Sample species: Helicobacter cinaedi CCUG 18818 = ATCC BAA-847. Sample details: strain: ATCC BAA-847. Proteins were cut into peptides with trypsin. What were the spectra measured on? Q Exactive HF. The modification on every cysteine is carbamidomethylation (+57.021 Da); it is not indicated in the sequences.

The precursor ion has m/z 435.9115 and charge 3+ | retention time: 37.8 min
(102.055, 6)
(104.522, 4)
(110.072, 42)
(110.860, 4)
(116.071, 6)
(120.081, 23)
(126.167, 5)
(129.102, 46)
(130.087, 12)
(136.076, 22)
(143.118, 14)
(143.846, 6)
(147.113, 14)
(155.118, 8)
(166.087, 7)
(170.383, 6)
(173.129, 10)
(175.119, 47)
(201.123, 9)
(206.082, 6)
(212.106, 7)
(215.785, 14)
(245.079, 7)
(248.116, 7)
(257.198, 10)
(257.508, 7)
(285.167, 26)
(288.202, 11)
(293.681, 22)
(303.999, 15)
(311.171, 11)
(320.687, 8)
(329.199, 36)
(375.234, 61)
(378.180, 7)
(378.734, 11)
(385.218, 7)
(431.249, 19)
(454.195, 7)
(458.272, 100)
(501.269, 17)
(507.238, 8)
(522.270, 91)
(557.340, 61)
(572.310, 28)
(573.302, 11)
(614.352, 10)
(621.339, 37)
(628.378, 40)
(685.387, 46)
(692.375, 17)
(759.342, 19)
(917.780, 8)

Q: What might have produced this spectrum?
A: {"KKDEIAVM[Oxidation]SLR": "99%"}

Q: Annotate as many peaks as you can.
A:
immonium E 102.055
b2++ 129.102
y1 175.119
b2 257.198
y2 288.202
y5++ 311.171
y3 375.234
y4-CH4SO 458.272
b4 501.269
y4 522.270
y5-CH4SO 557.340
b5 614.352
y5 621.339
y6-CH4SO 628.378
b6 685.387
y6 692.375

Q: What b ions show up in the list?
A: b2, b4, b5 and b6.